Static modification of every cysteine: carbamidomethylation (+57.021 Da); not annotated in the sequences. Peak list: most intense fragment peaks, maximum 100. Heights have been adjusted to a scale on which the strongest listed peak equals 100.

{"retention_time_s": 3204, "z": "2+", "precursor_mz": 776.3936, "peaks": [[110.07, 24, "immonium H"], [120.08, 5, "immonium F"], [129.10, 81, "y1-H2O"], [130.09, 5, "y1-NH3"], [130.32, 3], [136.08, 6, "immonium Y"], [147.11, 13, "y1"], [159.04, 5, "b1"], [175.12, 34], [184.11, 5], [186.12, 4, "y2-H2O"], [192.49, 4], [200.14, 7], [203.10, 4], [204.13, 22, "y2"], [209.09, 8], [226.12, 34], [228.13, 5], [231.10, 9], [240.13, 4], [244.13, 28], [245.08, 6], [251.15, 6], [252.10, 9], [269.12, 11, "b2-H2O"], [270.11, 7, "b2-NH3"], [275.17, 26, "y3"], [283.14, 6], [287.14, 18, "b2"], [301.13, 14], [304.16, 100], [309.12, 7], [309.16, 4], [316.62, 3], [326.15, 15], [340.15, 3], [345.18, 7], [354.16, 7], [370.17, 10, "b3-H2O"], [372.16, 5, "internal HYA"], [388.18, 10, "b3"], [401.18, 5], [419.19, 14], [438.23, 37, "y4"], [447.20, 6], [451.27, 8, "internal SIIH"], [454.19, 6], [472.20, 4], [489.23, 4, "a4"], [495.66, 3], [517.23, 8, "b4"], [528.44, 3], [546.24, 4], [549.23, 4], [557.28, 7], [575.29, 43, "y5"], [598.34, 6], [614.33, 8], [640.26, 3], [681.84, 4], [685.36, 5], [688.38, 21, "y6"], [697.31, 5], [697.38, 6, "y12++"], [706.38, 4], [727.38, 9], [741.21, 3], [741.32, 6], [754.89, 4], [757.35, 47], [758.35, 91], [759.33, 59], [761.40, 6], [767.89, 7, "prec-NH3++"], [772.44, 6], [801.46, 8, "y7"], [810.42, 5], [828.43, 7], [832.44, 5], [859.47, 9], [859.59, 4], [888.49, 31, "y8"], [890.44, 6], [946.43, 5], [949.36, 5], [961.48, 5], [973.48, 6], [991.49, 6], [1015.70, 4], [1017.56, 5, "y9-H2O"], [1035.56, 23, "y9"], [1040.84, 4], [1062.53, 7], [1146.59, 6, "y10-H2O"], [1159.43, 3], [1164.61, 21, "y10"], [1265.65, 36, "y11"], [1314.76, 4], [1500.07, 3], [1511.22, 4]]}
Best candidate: [Carbamyl]-DKTEFSIIHYAGK, probability 99%
Modifications: carbamylation on the N-terminus
Calculated monoisotopic mass: 1550.7729 Da
Precursor error: -0.2 ppm
From protein: Myosin-11 (MYH11, P35749)
Position in protein: 571-583
Organism: Homo sapiens

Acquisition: Organism: Homo sapiens. Sample details: clinical group: histologically normal; time: adult; material: colon; extract: basic reversed-phase peptide fractionation; method: basic reversed-phase fractionation, LTQ Orbitrap Elite; fraction: 13. Digest: trypsin. Precursors were fragmented using HCD.